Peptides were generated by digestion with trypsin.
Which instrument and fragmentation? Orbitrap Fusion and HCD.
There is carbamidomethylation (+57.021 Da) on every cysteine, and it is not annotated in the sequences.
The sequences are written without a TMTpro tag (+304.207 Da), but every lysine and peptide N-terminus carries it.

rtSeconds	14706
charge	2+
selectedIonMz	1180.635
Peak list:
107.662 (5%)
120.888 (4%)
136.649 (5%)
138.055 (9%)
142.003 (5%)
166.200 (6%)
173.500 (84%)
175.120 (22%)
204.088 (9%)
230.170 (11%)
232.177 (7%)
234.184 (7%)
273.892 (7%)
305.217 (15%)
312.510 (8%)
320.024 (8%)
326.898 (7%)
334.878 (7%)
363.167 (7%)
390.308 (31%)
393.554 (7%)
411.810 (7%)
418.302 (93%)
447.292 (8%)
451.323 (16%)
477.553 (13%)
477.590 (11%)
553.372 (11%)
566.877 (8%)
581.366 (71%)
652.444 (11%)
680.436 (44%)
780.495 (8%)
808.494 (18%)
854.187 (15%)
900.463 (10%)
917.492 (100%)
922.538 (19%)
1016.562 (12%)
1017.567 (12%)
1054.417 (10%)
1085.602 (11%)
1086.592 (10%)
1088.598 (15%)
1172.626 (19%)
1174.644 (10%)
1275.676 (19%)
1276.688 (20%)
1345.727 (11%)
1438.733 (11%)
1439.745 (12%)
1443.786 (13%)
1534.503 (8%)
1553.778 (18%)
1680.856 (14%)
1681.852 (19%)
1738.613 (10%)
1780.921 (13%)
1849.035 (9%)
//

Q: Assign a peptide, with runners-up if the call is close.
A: LYVQNYTSAVPGTCLTIR 99%

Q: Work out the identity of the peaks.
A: 175.120 = y1, 917.492 = y8, 1016.562 = y9, 1174.644 = y11, 1275.676 = y12, 1438.733 = y13, 1680.856 = y15, 418.302 = b1, 581.366 = b2, 680.436 = b3, 808.494 = b4, 922.538 = b5, 1085.602 = b6, 1443.786 = b10, 900.463 = y8-17, 390.308 = a1, 553.372 = a2, 652.444 = a3, 780.495 = a4, 305.217 = whole tag, 1017.567 = y9 M+1, 1276.688 = y12 M+1, 1439.745 = y13 M+1, 1681.852 = y15 M+1